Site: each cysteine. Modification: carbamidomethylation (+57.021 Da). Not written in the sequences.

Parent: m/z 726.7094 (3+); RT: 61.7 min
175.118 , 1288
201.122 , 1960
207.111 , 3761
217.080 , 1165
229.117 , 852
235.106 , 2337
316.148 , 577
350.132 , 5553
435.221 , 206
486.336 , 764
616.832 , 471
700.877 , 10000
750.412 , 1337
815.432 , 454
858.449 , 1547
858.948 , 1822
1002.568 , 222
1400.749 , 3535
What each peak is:
| m/z | ion |
|---|---|
| 175.118 | y1+ +R |
| 486.336 | y4+ +VVI |
| 1002.568 | y8+ |
| 616.832 | y10++ +TE |
| 1400.749 | y12+ +PA |
| 700.877 | y12++ |
| 750.412 | y13++ +V |
| 858.449 | y15++ +SE |
| 235.106 | b2+ +YA |
| 350.132 | b3+ +D |
| 207.111 | a2+ |
| 201.122 | int. LS |
| 217.080 | int. SE |
| 229.117 | int. DL |
| 316.148 | int. DLS |
| 858.948 | y15++ isotope |
Top candidate: YADLSEVPATECLKDVVIR
Match confidence: 99%
Also possible: none
Elemental formula: C95H156N24O32S
Calculated mass: 2177.1038 Da
Intensity explained: 98%
Cleavages seen: 9 of 18
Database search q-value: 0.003
Neutral mass: 2177.106 Da
Order taken from the database: Y1-A2, S5-E6, P8-A9, T10-E11, C12-D15, V16-I18

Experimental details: Experimental condition: organism: Homo sapiens; material: dental calculus (archaeological); extract: SP3 protein extraction, trypsin digest. Proteins were digested with trypsin. Acquired on Q Exactive.